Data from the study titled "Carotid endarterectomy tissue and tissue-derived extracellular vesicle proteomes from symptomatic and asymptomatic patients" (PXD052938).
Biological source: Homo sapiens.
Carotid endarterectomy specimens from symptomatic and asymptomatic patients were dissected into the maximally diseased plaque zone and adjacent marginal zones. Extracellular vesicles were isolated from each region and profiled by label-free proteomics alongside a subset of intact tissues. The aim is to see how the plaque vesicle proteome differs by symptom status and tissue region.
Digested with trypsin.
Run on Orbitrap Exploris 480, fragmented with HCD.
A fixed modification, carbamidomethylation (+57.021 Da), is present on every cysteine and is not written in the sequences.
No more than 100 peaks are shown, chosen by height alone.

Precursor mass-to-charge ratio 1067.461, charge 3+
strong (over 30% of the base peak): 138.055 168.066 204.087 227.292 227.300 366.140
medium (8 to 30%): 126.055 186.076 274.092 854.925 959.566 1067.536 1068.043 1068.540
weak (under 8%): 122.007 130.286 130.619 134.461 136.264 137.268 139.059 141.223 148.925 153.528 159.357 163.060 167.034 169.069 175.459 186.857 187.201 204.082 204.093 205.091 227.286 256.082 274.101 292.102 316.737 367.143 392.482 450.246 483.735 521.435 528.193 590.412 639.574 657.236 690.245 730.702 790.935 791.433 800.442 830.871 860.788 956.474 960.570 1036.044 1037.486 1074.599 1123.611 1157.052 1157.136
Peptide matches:
#1 ENTSDPSLVIAFGR plus an N-glycan near 1695 Da; its composition is open	0.90
Ions assigned: oxonium HexNAc 204.087, oxonium HexNAc fragment 138.055, oxonium HexHexNAc 366.140, oxonium HexNAc-2H2O 168.066, oxonium NeuAc-H2O 274.092, oxonium HexNAc-H2O 186.076, Y1²⁺ 854.925, y9 959.566, oxonium NeuAc 292.102, y4 450.246, oxonium Hex2HexNAc 528.193, y9 isotope 960.570, oxonium HexHexNAcNeuAc 657.236, oxonium HexHexNAc isotope 367.143, Y3²⁺ 1037.486, oxonium HexNAc isotope 205.091, oxonium HexNAc-2H2O isotope 169.069, Y2²⁺ 956.474, oxonium HexNAc fragment isotope 139.059, y10 1074.599